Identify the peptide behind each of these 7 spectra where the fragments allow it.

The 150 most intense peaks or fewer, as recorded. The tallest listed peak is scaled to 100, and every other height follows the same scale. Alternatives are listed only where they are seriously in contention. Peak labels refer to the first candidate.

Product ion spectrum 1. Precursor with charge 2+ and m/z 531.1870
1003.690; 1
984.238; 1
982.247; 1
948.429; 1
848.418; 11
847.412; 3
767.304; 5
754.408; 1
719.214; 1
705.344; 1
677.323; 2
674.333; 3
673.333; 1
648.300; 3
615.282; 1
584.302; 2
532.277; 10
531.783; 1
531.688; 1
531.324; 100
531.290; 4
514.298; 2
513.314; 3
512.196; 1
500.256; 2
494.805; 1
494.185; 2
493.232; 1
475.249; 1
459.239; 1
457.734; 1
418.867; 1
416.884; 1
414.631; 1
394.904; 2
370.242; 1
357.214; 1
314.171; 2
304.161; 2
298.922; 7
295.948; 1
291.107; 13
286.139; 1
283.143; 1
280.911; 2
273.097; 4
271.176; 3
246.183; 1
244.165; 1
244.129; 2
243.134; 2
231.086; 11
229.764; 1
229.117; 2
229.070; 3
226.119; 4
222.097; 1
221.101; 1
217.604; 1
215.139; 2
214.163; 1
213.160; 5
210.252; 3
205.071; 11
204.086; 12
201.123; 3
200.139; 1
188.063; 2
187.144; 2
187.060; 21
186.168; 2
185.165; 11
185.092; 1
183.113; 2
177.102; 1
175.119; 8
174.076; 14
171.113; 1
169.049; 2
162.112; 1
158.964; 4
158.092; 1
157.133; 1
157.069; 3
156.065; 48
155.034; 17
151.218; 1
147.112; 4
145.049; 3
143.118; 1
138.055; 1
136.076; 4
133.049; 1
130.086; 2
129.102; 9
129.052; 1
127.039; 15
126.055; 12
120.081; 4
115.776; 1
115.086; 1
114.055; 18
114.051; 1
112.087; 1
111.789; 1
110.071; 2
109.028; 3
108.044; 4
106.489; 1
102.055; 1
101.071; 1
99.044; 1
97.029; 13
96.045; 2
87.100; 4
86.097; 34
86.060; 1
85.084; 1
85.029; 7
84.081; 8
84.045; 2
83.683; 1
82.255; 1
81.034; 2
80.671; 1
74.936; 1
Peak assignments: none made
What it could be: none found

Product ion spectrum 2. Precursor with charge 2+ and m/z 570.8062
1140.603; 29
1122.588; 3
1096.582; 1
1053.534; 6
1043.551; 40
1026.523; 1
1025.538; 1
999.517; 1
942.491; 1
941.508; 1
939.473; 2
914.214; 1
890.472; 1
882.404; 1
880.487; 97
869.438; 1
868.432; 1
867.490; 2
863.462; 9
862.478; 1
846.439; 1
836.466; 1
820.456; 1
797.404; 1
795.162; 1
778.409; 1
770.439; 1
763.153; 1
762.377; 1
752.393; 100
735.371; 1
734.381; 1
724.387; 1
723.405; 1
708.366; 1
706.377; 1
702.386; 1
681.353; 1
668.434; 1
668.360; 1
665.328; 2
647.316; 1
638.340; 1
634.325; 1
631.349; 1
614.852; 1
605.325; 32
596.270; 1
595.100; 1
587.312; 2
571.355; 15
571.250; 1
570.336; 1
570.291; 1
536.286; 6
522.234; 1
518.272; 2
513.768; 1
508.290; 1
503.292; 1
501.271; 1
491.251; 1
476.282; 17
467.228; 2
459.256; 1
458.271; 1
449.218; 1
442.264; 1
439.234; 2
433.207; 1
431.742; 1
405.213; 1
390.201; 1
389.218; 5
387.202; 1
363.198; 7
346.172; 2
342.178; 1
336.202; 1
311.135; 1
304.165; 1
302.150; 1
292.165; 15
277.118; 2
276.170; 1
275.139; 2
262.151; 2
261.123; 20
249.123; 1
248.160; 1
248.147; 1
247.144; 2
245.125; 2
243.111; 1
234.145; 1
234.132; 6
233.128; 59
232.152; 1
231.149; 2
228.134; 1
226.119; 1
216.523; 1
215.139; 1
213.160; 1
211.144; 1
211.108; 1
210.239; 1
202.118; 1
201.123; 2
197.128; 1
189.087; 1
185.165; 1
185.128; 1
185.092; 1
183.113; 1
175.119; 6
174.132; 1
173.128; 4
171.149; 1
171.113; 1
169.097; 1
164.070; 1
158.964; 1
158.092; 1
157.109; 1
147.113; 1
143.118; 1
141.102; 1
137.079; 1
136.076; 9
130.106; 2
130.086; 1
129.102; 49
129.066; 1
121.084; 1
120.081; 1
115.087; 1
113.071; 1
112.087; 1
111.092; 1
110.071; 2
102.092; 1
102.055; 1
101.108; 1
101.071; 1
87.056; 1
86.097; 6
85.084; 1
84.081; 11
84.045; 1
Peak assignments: none made
What it could be: unidentified

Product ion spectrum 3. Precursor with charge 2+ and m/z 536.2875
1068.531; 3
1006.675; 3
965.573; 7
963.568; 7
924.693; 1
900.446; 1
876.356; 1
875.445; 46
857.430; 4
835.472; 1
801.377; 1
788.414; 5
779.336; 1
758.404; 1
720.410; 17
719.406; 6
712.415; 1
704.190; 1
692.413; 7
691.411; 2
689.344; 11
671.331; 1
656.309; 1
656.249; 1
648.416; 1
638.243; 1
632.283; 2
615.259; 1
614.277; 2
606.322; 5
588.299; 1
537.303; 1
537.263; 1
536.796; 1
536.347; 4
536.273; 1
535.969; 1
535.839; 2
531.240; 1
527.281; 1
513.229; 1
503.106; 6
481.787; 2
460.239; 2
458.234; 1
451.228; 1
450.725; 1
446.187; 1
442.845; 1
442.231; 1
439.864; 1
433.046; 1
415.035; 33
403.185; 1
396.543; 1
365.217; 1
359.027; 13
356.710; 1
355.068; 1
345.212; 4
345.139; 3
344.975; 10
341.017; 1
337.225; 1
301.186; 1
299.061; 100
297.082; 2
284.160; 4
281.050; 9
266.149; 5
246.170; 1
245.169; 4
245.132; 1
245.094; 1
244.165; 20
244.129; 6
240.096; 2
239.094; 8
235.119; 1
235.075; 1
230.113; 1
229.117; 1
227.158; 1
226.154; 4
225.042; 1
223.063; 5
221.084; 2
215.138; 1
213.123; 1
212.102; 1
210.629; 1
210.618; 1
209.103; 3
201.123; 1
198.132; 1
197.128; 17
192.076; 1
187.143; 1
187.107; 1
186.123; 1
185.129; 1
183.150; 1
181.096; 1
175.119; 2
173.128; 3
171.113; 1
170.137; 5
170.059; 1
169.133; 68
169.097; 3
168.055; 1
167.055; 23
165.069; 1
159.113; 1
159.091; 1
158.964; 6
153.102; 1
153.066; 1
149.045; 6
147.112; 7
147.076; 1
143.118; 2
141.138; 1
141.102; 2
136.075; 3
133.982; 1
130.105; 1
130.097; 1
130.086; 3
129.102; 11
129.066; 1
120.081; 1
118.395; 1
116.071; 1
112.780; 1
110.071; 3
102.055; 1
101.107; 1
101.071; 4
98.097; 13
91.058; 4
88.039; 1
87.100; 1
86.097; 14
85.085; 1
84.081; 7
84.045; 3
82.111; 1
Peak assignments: none made
What it could be: none found

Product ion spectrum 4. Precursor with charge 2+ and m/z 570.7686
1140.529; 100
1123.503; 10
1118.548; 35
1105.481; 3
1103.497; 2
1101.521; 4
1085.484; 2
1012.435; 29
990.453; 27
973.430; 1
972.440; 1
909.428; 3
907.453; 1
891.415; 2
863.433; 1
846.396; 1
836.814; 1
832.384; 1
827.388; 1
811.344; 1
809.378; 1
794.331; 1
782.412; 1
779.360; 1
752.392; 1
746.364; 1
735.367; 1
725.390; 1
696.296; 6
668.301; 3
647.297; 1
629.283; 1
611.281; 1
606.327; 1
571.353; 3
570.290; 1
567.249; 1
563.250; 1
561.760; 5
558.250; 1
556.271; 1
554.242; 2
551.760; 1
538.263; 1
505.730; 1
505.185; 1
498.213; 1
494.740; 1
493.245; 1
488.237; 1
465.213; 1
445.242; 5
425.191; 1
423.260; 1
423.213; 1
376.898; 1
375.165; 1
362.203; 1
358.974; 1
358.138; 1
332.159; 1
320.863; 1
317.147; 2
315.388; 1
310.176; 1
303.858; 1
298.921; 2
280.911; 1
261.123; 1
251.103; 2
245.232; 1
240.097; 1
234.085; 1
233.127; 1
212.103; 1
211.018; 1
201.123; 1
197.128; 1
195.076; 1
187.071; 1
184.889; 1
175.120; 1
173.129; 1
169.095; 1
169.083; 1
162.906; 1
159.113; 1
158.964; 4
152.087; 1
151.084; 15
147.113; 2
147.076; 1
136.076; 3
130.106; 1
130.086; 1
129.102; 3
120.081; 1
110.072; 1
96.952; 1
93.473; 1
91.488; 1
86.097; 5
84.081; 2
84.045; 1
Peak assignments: none made
What it could be: no reliable match

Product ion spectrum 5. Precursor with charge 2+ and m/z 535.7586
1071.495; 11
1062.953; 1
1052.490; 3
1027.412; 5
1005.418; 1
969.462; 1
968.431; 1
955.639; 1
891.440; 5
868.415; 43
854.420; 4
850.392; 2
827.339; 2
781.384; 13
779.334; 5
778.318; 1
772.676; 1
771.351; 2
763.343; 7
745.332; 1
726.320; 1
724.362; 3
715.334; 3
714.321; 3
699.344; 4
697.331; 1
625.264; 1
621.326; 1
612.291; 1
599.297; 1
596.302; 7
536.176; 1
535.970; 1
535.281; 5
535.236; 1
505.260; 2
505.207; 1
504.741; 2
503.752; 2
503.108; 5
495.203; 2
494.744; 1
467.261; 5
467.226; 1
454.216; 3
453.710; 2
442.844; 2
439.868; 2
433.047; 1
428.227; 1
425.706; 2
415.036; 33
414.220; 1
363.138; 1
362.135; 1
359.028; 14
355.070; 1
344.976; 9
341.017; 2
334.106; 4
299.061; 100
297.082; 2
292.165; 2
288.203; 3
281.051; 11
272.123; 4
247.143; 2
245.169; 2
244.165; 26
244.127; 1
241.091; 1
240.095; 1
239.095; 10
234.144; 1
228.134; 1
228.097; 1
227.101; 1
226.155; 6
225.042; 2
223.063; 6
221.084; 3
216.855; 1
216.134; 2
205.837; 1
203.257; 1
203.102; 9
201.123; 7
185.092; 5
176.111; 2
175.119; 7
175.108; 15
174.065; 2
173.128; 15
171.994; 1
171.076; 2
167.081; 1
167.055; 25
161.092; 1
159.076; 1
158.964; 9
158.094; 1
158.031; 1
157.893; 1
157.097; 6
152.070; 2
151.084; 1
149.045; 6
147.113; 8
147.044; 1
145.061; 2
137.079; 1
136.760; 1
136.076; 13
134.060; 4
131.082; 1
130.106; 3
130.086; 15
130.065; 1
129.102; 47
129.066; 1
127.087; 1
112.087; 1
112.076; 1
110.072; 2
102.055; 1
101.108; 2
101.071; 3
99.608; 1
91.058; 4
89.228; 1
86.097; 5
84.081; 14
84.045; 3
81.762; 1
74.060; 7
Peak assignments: none made
What it could be: no confident match

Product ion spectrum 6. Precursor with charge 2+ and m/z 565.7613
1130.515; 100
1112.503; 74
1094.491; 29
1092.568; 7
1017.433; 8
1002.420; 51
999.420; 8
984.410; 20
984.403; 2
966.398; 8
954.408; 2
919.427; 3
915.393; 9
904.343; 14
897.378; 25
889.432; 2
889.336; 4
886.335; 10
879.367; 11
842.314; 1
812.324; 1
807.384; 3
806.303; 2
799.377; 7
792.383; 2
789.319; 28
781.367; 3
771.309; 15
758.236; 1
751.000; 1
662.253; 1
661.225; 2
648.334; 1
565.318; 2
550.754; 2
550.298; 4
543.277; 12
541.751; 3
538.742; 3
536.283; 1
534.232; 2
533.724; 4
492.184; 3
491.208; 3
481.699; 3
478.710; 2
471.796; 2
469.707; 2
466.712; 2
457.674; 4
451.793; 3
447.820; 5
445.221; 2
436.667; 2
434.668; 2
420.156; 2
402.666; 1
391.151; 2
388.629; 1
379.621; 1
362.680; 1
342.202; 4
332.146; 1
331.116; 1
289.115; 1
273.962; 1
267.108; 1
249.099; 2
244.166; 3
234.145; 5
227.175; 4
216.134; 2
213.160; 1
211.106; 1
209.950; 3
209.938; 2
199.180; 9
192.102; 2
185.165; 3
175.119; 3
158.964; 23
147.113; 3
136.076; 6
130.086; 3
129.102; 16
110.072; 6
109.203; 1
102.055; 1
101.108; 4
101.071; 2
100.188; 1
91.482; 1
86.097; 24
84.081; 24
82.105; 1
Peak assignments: none made
What it could be: no reliable match

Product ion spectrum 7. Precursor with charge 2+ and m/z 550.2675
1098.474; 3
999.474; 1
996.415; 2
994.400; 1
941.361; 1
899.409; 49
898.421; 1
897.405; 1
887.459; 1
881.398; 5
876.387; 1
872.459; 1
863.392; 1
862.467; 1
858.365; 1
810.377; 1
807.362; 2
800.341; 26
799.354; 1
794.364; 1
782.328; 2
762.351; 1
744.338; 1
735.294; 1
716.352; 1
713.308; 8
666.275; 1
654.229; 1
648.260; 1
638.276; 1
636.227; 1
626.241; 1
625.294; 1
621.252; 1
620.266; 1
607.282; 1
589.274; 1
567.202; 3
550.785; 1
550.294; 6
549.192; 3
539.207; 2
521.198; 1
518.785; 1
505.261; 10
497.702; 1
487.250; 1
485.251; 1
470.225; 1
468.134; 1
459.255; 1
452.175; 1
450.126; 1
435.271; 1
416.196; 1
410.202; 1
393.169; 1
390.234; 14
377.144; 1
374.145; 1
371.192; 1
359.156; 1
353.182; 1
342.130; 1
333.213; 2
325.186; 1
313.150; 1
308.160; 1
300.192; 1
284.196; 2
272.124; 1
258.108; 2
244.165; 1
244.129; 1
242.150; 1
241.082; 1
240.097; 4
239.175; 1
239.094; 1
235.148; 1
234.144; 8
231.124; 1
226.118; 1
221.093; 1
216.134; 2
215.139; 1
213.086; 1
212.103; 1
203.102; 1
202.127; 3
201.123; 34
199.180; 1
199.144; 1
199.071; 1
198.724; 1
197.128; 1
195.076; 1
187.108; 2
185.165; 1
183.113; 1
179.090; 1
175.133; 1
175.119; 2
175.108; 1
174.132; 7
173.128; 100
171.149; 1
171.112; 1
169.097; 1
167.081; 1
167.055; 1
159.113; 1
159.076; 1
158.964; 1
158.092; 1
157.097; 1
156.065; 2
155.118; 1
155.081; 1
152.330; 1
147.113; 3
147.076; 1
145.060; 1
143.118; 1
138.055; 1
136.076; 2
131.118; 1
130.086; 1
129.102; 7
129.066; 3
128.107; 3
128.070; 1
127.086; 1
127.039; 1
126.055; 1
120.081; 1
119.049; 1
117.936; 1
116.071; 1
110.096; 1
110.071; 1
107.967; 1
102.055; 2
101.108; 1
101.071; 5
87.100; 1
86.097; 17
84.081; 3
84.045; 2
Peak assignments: none made
What it could be: no reliable match

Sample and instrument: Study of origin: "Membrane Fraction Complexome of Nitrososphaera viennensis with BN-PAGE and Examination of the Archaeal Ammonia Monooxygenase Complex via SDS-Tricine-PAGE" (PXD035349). Sample from Nitrososphaera viennensis EN76. The study characterises the membrane protein complexes of the ammonia-oxidizing archaeon Nitrososphaera viennensis to determine the subunit composition of the ammonia monooxygenase (AMO) complex. Membrane proteins from bioreactor-grown cells were separated by blue native PAGE, and gel bands were analysed by proteomics. The main AMO band was further resolved by SDS-Tricine-PAGE, and an AmoC band was digested with trypsin, chymotrypsin or GluC to distinguish AmoC homologs. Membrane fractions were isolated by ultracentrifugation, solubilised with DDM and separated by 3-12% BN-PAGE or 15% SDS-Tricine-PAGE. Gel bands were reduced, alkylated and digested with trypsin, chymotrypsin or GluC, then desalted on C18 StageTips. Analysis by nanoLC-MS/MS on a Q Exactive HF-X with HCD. Digestion protease: trypsin. Note that fragments of known charge are reported as if singly charged.